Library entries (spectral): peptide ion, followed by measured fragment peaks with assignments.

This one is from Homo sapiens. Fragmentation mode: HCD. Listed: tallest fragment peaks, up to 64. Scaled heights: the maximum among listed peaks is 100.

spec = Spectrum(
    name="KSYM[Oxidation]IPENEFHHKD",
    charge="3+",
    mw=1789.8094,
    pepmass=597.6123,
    mz_values=np.array([110.072, 120.082, 129.103, 136.076, 199.109, 223.108, 227.103, 230.082, 233.133, 248.152, 251.103, 258.100, 262.141, 266.162, 275.126, 285.136, 311.108, 334.142, 341.147, 379.199, 380.128, 397.684, 398.140, 399.200, 403.222, 404.185, 422.196, 424.192, 462.237, 463.713, 470.187, 501.223, 509.210, 510.242, 511.227, 526.234, 528.225, 536.259, 547.325, 550.292, 557.312, 559.247, 575.321, 576.337, 576.759, 611.328, 621.308, 622.298, 639.321, 661.319, 665.289, 683.328, 754.319, 793.377, 794.367, 812.373, 865.411, 891.379, 926.413, 1019.474, 1037.458, 1055.455, 1135.494, 1152.512]),
    intensity_values=np.array([43, 23, 100, 13, 22, 17, 32, 24, 21, 12, 10, 15, 35, 51, 43, 11, 29, 22, 29, 9, 9, 8, 37, 66, 12, 10, 16, 10, 49, 8, 15, 10, 16, 16, 13, 21, 11, 34, 15, 10, 10, 9, 40, 13, 35, 29, 15, 12, 69, 9, 9, 30, 25, 11, 15, 14, 16, 21, 26, 27, 9, 10, 12, 64]),
    assignment=["imm(H)", "imm(F)", "", "imm(Y)", "b2-NH3", "int SY-CO", "int PE", "", "", "", "int SY", "", "y2", "int HK", "int HH", "int FH", "int YM[Oxidation]", "", "int PEN", "b3", "int SYM[Oxidation]-H2O", "y6-H2O(2+)", "int SYM[Oxidation]", "y3", "int HHK", "", "int FHH", "int YM[Oxidation]I", "b4-CH4SO", "y7(2+)", "int PENE", "", "b4-NH3", "", "int SYM[Oxidation]I", "b4", "y8(2+)", "y4", "", "int FHHK", "", "", "b5-CH4SO", "", "y9(2+)", "a5", "b5-H2O", "b5-NH3", "b5", "", "", "y5", "int PENEFH", "", "y6-H2O", "y6", "b7", "", "y7", "", "y8-H2O", "y8", "y9-NH3", "y9"]
)
Assignment confidence: 99%

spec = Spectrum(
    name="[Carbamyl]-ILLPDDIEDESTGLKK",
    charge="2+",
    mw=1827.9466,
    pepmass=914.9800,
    mz_values=np.array([129.103, 132.864, 136.075, 138.316, 157.085, 157.097, 175.118, 181.095, 183.149, 199.180, 213.086, 227.175, 229.959, 234.108, 234.128, 237.480, 242.185, 270.181, 272.742, 273.806, 275.206, 286.408, 292.100, 305.454, 328.113, 341.218, 397.166, 437.862, 441.200, 546.360, 570.230, 629.897, 633.396, 723.851, 740.354, 762.435, 872.521, 877.466, 898.499, 1006.507, 1119.602, 1232.555, 1234.612, 1349.650, 1446.699]),
    intensity_values=np.array([45, 2, 3, 2, 4, 84, 2, 2, 4, 9, 4, 9, 2, 3, 3, 2, 4, 100, 2, 2, 3, 2, 2, 2, 18, 2, 2, 2, 4, 2, 2, 2, 3, 12, 3, 12, 4, 4, 3, 10, 8, 3, 8, 8, 45]),
    assignment=["a1", "", "", "", "", "b1", "", "", "", "int LL-CO", "int PD", "int LL", "", "", "", "", "a2", "b2", "", "", "y2", "", "", "", "int PDD", "", "", "", "int LPDD", "y5", "", "", "y6", "y13(2+)", "", "y7", "", "y8", "", "y9", "y10", "", "y11", "y12", "y13"]
)
Assignment confidence: 99%